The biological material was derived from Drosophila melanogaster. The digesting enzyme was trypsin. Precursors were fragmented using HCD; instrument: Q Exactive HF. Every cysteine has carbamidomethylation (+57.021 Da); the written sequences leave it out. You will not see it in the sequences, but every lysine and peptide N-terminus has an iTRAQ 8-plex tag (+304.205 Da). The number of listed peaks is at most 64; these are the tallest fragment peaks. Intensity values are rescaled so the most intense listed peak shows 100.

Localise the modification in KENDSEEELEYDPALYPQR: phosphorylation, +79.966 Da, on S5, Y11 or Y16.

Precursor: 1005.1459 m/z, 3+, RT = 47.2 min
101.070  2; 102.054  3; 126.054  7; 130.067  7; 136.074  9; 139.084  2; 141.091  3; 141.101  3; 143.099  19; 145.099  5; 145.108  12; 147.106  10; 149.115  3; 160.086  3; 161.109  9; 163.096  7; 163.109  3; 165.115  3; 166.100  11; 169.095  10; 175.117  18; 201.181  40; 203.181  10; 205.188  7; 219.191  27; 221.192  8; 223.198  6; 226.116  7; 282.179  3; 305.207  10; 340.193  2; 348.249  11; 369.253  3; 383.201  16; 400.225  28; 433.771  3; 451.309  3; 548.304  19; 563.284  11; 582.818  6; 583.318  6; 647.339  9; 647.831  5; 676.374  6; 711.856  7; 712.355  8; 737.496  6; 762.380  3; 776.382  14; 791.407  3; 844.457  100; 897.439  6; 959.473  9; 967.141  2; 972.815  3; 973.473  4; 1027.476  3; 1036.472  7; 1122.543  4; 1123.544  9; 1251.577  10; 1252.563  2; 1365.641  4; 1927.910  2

The ions y9 at 1122.543 and y10 at 1251.577 fit S5 and not Y11. With the modification on S5 there is a fit to y4 at 563.284, y7 at 844.457 and y10 at 1251.577; with it on Y16 there is not. Modification site S5, peptide KENDS[Phospho]EEELEYDPALYPQR.

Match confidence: 99%
Peak labels: {"y1 +R": 175.117, "y3 +PQ": 400.225, "y4 +Y": 563.284, "y5 +L": 676.374, "y7 +PA": 844.457, "y8 +D": 959.473, "y9 +Y": 1122.543, "y10 +E": 1251.577, "b1 +K": 737.496, "b1^2": 369.253, "b2^2 +E": 433.771, "b4^2 +ND": 548.304, "y3-NH3": 383.201, "b5-H3PO4^2": 582.818, "b6-H3PO4^2": 647.339, "b7-H3PO4^2": 711.856, "b8-H3PO4^2": 776.382, "b10-H3PO4^2": 897.439, "b12-H3PO4^2": 1036.472, "int(PA-CO)": 141.101, "int(PA)": 169.095, "int(PQ)": 226.116, "int(PAL)": 282.179, "imm(Q)": 101.070, "imm(E)": 102.054, "imm(Y)": 136.074, "tag ion": 305.207, "b5-H3PO4^2+i": 583.318, "b7-H3PO4^2+i": 712.355}